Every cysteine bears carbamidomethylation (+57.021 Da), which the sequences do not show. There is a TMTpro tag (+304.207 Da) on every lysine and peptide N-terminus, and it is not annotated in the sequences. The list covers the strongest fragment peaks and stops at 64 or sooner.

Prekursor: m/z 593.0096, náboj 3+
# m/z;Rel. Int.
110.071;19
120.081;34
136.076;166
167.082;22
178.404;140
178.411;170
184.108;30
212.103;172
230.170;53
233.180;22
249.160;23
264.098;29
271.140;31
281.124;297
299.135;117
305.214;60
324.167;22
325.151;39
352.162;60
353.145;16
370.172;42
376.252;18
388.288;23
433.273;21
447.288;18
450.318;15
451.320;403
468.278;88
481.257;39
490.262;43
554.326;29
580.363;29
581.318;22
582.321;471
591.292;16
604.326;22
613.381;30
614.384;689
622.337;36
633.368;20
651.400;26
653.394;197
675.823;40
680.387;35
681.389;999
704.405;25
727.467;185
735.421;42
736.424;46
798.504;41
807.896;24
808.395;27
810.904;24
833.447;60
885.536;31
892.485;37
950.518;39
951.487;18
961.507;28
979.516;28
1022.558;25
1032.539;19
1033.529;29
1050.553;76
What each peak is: [(136.076, "imm Y"), (184.108, "int(PN-CO)"), (212.103, "int(PN)"), (281.124, "int(PNS-H2O)"), (299.135, "int(PNS)"), (305.214, "whole tag"), (370.172, "int(PNSA)"), (451.320, "y1"), (468.278, "b1"), (554.326, "a2"), (582.321, "b2"), (614.384, "y2"), (653.394, "a3"), (681.389, "b3"), (727.467, "y3"), (798.504, "y4"), (885.536, "y5"), (892.485, "b5"), (961.507, "b6-H2O"), (979.516, "b6"), (1022.558, "a7"), (1032.539, "b7-H2O"), (1033.529, "b7-NH3"), (1050.553, "b7")]
Proposed peptide: YNVPNSAIYK
Assignment confidence: firm, 99%
Not ruled out: none found
Modified residues: only the fixed ones
Theoretical neutral mass: 1776.0067 Da
Error: +0.1 ppm
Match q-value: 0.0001
Source protein: Protein polybromo-1 (PBRM1, Q86U86)
Protein positions: 462-471
Order taken from the database: P4-N5

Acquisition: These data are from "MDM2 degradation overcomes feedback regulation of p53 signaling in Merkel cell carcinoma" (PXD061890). In terms of species, the sample is from Homo sapiens. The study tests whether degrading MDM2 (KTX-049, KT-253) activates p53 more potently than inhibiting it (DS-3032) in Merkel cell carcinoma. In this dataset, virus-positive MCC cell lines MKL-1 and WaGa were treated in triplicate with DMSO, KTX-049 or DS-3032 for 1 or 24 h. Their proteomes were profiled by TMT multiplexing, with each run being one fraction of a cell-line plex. Enzyme: trypsin. Note that the data were acquired on Orbitrap Fusion Lumos with HCD fragmentation.